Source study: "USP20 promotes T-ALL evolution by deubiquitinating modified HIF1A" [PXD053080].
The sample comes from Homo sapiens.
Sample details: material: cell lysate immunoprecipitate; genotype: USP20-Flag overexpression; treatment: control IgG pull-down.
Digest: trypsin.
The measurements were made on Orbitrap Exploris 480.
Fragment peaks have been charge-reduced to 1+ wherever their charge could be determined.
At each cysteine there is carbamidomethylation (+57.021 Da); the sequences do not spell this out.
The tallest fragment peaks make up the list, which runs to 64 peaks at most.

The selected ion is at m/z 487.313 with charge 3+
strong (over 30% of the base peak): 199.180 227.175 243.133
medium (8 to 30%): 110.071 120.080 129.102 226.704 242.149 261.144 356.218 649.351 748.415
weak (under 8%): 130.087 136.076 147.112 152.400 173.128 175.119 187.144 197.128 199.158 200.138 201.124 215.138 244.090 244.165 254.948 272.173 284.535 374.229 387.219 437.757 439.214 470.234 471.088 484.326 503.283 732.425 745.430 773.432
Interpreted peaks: [(129.102, "y_1-H2O"), (130.087, "y_1-NH3"), (147.112, "y_1"), (215.138, "a_2"), (243.133, "b_2"), (356.218, "b_3"), (649.351, "b_6-NH3")]
Suggested sequence: (+42.01)-SLLNPVLLPPKVK
Probability correct: 0.85
Mods: acetylation on the N-terminus; Molecular formula: C70H122N16O17; Backbone bonds with an ion: 3 of 12; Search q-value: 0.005; Source protein: 1-phosphatidylinositol 4,5-bisphosphate phosphodiesterase beta-2 (PLCB2, Q00722); Residues: 2-14; Precursor neutral mass: 1458.917 Da; Residues the ladder does not order: S1-L2, N4-V12